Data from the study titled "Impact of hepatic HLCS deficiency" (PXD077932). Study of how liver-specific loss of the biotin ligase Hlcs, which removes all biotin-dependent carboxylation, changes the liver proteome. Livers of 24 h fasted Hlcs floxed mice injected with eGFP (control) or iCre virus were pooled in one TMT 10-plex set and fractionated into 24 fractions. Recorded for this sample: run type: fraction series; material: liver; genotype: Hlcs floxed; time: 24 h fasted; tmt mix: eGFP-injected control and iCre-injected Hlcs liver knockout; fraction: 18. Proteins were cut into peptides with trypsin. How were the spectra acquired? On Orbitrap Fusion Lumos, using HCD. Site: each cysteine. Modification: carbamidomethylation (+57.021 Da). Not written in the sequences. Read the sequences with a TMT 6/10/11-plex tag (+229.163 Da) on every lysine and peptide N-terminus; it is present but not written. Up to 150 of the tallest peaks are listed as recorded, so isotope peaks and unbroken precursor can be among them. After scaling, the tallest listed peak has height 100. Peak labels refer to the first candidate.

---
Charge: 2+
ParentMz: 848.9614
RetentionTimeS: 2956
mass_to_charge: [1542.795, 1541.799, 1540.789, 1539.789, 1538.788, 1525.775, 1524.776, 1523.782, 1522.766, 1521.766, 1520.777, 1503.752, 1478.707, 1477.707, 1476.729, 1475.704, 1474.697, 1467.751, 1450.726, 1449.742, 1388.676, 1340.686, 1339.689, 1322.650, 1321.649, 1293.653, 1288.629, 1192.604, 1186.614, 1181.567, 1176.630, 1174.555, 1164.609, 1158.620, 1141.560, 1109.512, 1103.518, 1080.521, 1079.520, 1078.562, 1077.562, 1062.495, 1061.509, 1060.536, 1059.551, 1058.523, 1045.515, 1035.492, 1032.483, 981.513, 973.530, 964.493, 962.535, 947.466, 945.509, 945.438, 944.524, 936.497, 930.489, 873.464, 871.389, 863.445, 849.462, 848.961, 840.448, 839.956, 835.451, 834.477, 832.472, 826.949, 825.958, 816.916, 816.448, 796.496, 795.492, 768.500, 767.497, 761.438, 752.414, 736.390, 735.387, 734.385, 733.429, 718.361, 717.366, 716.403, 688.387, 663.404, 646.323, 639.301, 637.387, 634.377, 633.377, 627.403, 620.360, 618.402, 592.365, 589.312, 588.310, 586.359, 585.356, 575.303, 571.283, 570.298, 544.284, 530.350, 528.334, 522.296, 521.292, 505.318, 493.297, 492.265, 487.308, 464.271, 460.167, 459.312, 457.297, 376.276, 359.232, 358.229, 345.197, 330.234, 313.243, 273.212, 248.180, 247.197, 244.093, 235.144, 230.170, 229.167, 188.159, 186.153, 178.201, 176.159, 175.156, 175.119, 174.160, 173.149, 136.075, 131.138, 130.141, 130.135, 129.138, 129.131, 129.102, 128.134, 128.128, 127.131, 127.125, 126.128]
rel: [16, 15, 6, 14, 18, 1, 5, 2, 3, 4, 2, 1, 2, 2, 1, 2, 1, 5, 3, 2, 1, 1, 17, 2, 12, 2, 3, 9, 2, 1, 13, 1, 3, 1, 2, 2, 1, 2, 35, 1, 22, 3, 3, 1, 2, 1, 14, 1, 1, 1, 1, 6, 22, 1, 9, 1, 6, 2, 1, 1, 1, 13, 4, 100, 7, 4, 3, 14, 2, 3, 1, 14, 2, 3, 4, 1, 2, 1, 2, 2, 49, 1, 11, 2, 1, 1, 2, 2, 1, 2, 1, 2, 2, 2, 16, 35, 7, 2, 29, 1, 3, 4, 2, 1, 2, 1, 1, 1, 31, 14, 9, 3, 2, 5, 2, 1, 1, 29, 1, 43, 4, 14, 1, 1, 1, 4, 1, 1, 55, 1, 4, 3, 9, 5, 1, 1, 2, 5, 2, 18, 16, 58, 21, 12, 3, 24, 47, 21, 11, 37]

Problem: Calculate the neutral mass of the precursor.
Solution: The value is 1695.908 Da, the product of (m/z − 1.00728) and 2.

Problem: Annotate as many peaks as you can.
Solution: 376.276 y1, 505.318 y2, 618.402 y3, 733.429 y4, 834.477 y5, 962.535 y6, 1077.562 y7, 1176.630 y8, 1339.689 y9, 358.229 b1, 521.292 b2, 620.360 b3, 735.387 b4, 863.445 b5, 964.493 b6, 1079.520 b7, 1192.604 b8, 1321.649 b9, 487.308 y2-H2O, 716.403 y4-NH3, 944.524 y6-H2O, 945.509 y6-NH3, 1059.551 y7-H2O, 1060.536 y7-NH3, 1158.620 y8-H2O, 718.361 b4-NH3, 947.466 b6-NH3, 1061.509 b7-H2O, 1062.495 b7-NH3, 330.234 a1, 493.297 a2, 592.365 a3, 835.451 a5, 936.497 a6, 1164.609 a8, 1293.653 a9, 839.956 parent-H2O²⁺, 840.448 parent-NH3²⁺, 848.961 parent²⁺, 244.093 int. DQ, 460.167 int. DQTD, 136.075 immonium Y, 230.170 intact tag, 126.128 reporter ion, 127.125 reporter ion, 127.131 reporter ion, 128.128 reporter ion, 128.134 reporter ion, 129.131 reporter ion, 129.138 reporter ion, 130.135 reporter ion, 130.141 reporter ion, 131.138 reporter ion, 359.232 b1 isotope, 522.296 b2 isotope, 736.390 b4 isotope, 849.462 parent²⁺ isotope, 1078.562 y7 isotope, 1080.521 b7 isotope, 1322.650 b9 isotope, 1340.686 y9 isotope

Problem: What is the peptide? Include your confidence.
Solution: QYVDQTDLEK (99%)

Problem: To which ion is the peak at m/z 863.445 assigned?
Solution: Identity of m/z 863.445: b5 - the first 5 residues (QYVDQ), charge 1+.